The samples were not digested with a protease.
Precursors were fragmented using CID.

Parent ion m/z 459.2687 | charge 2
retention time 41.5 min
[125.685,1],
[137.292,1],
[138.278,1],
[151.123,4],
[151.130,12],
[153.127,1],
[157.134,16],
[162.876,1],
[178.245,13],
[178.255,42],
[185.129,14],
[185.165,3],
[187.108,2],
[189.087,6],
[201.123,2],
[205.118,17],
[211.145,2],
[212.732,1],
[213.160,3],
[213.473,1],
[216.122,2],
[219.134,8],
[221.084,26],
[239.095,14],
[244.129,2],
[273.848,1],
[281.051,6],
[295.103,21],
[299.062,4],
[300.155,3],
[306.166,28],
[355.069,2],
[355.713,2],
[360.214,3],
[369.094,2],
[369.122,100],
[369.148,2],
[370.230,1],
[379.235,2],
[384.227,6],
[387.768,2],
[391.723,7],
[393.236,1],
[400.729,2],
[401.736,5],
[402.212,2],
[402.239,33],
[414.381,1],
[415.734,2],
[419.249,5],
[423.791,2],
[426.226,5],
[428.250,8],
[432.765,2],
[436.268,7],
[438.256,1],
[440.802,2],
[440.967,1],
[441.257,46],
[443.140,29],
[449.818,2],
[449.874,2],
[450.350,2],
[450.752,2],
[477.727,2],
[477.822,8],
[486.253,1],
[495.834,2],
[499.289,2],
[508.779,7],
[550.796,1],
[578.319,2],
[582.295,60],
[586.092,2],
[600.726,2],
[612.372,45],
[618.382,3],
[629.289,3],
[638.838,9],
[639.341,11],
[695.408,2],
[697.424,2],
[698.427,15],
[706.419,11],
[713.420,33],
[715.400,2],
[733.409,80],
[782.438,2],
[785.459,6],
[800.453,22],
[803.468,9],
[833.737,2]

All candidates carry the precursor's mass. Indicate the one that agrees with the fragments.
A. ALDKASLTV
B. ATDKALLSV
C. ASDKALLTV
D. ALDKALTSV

D; ALDKALTSV. Matched b and y fragment ions: 10 for A, 5 for B, 3 for C and 13 for D.

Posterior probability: 99%
Annotation:
- a2, 157.134
- b2, 185.129
- y2-H2O, 187.108
- y2, 205.118
- b3, 300.155
- y3, 306.166
- b8-H2O++, 391.723
- b8++, 400.729
- y4, 419.249
- b4, 428.250
- precursor-NH3++, 450.752
- b5, 499.289
- b6, 612.372
- y6, 618.382
- b7-H2O, 695.408
- b7, 713.420
- y7-H2O, 715.400
- y7, 733.409
- b8-H2O, 782.438
- b8, 800.453